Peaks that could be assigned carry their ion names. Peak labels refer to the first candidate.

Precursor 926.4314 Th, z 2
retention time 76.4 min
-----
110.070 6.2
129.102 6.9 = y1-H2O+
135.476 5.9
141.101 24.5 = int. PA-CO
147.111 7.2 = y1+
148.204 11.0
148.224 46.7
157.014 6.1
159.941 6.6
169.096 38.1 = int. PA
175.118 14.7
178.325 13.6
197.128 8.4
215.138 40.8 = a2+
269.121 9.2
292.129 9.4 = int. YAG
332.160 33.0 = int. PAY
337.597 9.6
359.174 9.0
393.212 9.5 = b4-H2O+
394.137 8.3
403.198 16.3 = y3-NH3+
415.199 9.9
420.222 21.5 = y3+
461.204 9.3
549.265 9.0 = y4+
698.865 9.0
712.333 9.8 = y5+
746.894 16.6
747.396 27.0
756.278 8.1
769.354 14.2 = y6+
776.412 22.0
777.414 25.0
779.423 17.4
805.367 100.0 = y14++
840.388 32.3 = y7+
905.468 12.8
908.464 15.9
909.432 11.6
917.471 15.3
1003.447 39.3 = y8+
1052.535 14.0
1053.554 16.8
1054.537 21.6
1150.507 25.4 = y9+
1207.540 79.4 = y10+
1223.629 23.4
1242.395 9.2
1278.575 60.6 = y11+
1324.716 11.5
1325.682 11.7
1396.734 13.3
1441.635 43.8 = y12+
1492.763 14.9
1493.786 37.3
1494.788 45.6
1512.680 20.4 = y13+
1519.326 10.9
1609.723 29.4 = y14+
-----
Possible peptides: {"EIPAYAGFYAGYEWSK": "99%"}
Modifications: none
Precursor mass error: -1.8 ppm
Explained intensity: 53%
Bonds covered: 13 of 15
Measured neutral mass: 1850.848 Da

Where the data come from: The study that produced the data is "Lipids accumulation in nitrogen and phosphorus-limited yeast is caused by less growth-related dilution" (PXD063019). The study's record names Yarrowia lipolytica and Rhodotorula toruloides. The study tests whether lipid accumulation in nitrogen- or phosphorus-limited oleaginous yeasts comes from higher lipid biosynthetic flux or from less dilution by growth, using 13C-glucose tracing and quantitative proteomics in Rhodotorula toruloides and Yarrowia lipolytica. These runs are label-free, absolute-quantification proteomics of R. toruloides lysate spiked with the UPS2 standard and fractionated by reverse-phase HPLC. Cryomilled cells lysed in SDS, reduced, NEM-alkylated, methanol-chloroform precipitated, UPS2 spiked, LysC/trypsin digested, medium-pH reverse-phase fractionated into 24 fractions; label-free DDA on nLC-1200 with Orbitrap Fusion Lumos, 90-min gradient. The sample was digested using trypsin. The fragmentation method was HCD.